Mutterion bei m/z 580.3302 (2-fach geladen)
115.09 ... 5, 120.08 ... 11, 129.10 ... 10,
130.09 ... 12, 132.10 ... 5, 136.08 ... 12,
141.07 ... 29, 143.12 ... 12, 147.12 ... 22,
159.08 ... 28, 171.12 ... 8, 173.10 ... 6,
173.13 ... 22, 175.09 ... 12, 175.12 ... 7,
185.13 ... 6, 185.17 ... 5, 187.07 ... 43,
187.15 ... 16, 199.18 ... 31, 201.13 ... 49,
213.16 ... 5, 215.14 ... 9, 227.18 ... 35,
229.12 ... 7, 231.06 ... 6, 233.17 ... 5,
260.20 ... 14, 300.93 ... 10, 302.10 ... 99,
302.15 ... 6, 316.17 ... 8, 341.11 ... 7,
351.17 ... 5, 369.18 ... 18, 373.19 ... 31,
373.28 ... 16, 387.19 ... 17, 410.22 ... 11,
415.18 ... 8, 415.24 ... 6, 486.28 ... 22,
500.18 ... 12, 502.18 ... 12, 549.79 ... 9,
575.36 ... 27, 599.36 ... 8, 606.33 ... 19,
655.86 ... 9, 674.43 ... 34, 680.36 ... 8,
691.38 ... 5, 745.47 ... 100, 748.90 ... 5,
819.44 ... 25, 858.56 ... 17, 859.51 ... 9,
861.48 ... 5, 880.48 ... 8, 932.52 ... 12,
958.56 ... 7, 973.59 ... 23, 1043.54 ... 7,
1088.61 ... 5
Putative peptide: ADDIAVW[Oxidation]LLK
Assignment confidence: 0.90
Modified residues: oxidation on W7
Formula: C54H86N12O16
Monoisotopic mass: 1158.6285 Da
Mass error: +15.0 ppm
Intensity explained: 63%
Backbone bonds with an ion: 9 of 9
Observed mass: 1158.646 Da
Annotated peaks: 147.12 = y1; 260.20 = y2; 373.28 = y3; 575.36 = y4; 674.43 = y5; 745.47 = y6; 858.56 = y7; 973.59 = y8; 1088.61 = y9; 187.07 = b2; 302.10 = b3; 415.18 = b4; 129.10 = y1-H2O; 130.09 = y1-NH3; 159.08 = a2; 387.19 = a4; 143.12 = internal-AV-CO; 171.12 = internal-AV; 185.13 = internal-IA; 199.18 = internal-LL-CO; 201.13 = internal-DI-CO; 227.18 = internal-LL; 229.12 = internal-DI; 231.06 = internal-DD; 302.15 = internal-VW[Oxidation]; 316.17 = internal-W[Oxidation]L; 373.19 = internal-AVW[Oxidation]

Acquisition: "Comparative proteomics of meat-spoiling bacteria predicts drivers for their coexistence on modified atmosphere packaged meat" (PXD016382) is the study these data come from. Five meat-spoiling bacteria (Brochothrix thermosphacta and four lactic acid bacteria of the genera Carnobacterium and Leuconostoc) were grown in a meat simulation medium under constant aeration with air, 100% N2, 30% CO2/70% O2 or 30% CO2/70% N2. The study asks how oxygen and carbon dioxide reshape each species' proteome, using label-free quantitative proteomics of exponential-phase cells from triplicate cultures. Conditions of this sample: material: bacterial cells; medium: meat simulation medium; time: exponential growth phase. Proteins were proteolysed with trypsin. Instrument used: Q Exactive HF-X. Fragmentation used: HCD.